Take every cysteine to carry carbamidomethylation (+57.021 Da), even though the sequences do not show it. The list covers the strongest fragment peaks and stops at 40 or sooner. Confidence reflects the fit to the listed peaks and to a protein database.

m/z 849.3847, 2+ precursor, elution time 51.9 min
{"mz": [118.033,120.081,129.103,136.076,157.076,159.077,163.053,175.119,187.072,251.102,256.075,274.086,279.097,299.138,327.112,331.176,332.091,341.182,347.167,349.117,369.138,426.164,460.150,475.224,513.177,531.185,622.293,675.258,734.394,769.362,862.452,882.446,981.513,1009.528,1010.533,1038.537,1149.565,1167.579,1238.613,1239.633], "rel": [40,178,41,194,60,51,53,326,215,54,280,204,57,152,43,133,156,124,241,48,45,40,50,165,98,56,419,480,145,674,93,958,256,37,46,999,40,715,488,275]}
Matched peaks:
mz,ion
175.119,y1 +R
347.167,y3 +GD
475.224,y4 +Q
622.293,y5 +F
769.362,y6 +F
882.446,y7 +L
981.513,y8 +V
1038.537,y9 +G
1167.579,y10 +E
1238.613,y11 +A
332.091,b2 +(+42.01)-EC
460.150,b3 +Q
531.185,b4 +A
1149.565,y10-H2O
513.177,b4-H2O
159.077,int(EG-CO)
187.072,int(EG)
120.081,imm(F)
Sequence: (+42.01)-ECQAEGVLFFQGDR
Confidence in the match: 0.99
Runners-up: nothing close
Chemical formula: C73H108N20O25S
Precursor error: +2.0 ppm
Explained intensity: 70%
Bonds covered: 11 of 13
Measured neutral mass: 1696.755 Da
Residues the ladder does not order: E1-C2, G12-D13

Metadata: The sample comes from Homo sapiens. Which fragmentation method? HCD.